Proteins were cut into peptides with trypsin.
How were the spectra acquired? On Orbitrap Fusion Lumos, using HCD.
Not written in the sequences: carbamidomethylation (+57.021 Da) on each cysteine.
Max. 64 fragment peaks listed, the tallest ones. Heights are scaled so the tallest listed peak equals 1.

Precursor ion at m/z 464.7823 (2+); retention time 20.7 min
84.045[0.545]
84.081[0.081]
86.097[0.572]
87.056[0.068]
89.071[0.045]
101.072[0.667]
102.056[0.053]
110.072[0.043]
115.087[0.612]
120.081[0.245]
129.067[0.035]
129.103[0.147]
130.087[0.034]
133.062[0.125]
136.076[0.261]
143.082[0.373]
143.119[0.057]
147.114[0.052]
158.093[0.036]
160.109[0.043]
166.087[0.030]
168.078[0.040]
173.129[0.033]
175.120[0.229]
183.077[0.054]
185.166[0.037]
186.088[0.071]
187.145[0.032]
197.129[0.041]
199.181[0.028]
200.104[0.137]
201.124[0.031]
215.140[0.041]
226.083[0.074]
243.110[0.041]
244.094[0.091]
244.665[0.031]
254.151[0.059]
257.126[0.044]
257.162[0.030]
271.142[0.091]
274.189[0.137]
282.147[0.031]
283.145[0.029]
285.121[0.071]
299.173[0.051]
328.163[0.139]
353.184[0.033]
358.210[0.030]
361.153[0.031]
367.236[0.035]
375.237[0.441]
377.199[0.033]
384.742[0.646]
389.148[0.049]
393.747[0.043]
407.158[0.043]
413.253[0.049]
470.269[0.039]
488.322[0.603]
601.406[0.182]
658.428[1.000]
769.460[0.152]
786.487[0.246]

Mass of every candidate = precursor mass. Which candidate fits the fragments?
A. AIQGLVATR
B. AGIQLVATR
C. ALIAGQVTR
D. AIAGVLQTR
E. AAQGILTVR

E = AAQGILTVR.

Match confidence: 99%
Ion assignments:
y6	658.43
imm. Q	101.07
y7-18^2	384.74
a2	115.09
y4	488.32
imm. L/I	86.10
imm. Q-17	84.05
y3	375.24
b2	143.08
y7	786.49
y1	175.12
y5	601.41
y7-17	769.46
b4	328.16
y2	274.19
AQ internal	200.10
b3	271.14
QG internal	186.09
QGI internal	299.17
AQG internal	257.13
y7^2	393.75
LT-18 internal	197.13
LT internal	215.14
y1-17	158.09
TV-28 internal	173.13
LT-28 internal	187.15
y4^2	244.67
TV internal	201.12
y2-17	257.16
y3-17	358.21